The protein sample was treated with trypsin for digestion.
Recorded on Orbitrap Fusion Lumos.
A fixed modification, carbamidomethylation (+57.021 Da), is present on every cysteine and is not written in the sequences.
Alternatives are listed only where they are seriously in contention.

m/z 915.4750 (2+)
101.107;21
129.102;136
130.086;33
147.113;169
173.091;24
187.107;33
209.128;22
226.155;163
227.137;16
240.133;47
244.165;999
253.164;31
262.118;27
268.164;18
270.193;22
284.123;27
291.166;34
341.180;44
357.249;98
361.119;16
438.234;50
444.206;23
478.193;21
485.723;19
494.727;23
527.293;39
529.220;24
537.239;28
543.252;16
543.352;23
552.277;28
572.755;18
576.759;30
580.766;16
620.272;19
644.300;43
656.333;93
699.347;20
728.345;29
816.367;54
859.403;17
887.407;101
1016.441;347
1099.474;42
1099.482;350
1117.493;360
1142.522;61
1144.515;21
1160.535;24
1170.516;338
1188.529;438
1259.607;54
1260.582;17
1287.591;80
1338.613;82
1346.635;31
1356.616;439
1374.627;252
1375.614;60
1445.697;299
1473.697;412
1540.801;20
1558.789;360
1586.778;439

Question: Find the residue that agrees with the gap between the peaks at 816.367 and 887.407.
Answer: Subtraction gives 71.040, which matches the residue mass of alanine (A) (71.037).

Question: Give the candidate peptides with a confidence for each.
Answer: IRQEECAETAVSVIPK
Certainty: 99%

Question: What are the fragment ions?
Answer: 147.11 y1 +K, 244.17 y2 +P, 357.25 y3 +I, 543.35 y5 +SV, 270.19 b2 +IR, 527.29 b4 +QE, 656.33 b5 +E, 816.37 b6 +C, 887.41 b7 +A, 1016.44 b8 +E, 1117.49 b9 +T, 1188.53 b10 +A, 1287.59 b11 +V, 644.30 b11²⁺, 1374.63 b12 +S, 1473.70 b13 +V, 1586.78 b14 +I, 129.10 y1-H2O, 130.09 y1-NH3, 226.16 y2-H2O, 227.14 y2-NH3, 253.16 b2-NH3, 1099.48 b9-H2O, 1170.52 b10-H2O, 1356.62 b12-H2O, 728.35 b13-H2O²⁺, 859.40 a7, 1160.54 a10, 1259.61 a11, 1346.64 a12, 1445.70 a13, 1558.79 a14, 173.09 TA internal, 187.11 VS internal, 361.12 ECA internal, 543.25 RQEE internal, 101.11 K immonium

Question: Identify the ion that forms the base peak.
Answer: Identity of m/z 244.165: y2 - the last 2 residues (PK), charge 1+.

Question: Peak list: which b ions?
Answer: b2, b4, b5, b6, b7, b8, b9, b10, b11, b12, b13 and b14.

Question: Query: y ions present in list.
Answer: y1, y2, y3 and y5.

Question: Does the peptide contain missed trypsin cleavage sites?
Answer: 1 (after R2).